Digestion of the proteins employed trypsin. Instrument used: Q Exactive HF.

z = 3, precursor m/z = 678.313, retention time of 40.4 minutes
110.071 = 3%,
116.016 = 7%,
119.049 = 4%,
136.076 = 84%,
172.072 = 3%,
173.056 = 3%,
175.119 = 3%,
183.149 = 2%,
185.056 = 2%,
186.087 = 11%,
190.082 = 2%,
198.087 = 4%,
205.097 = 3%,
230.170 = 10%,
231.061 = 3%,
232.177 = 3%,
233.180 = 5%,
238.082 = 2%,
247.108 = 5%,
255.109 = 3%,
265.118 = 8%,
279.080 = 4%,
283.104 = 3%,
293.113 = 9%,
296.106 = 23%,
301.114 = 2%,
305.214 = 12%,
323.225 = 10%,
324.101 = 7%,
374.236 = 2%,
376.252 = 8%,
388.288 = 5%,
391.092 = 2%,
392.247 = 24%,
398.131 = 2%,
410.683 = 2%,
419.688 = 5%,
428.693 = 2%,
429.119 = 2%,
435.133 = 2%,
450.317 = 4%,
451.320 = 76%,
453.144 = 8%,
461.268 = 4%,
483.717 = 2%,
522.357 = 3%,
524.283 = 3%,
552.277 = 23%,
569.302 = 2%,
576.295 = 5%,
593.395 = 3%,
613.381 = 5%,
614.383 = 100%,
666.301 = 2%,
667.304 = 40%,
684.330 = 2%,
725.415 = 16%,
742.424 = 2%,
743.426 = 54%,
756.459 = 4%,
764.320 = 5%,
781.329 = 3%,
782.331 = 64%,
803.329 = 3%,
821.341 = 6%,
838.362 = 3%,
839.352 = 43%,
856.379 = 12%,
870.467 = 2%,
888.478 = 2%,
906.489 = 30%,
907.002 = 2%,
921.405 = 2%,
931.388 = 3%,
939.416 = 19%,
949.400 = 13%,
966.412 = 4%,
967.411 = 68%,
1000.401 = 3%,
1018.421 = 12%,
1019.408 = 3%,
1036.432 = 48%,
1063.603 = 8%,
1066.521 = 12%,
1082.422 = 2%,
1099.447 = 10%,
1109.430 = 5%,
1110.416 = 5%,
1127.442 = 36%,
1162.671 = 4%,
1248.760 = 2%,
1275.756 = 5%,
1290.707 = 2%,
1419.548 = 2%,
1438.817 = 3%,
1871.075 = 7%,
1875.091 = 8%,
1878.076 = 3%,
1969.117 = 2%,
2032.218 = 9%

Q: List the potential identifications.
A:
#1 (+304.21)-SC(+57.02)DDGQC(+57.02)YEYK(+304.21), confident, 99%

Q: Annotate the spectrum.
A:
136.076,immonium Y
173.056,DG internal
186.087,GQ internal
231.061,DD internal
265.118,YE-CO internal
293.113,YE internal
296.106,C(+57.02)Y-CO internal
301.114,DGQ internal
305.214,intact tag
324.101,C(+57.02)Y internal
391.092,C(+57.02)DD internal
392.247,b1
435.133,C(+57.02)YE-H2O internal
451.320,y1
453.144,C(+57.02)YE internal
524.283,a2
552.277,b2
614.383,y2
667.304,b3
725.415,y3-H2O
743.426,y3
764.320,b4-H2O
782.331,b4
821.341,y10^2
839.352,b5
888.478,y4-H2O
906.489,y4
939.416,a6
949.400,b6-H2O
967.411,b6
1066.521,y5
1099.447,a7
1109.430,b7-H2O
1110.416,b7-NH3
1127.442,b7
1419.548,b9

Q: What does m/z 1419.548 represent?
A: What appears at m/z 1419.548 is b9, namely the first 9 residues (SCDDGQCYE), charge 1+.

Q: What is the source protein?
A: Thrombospondin type-1 domain-containing protein 7A (Thsd7a, F1MA97), residues 1457 to 1467.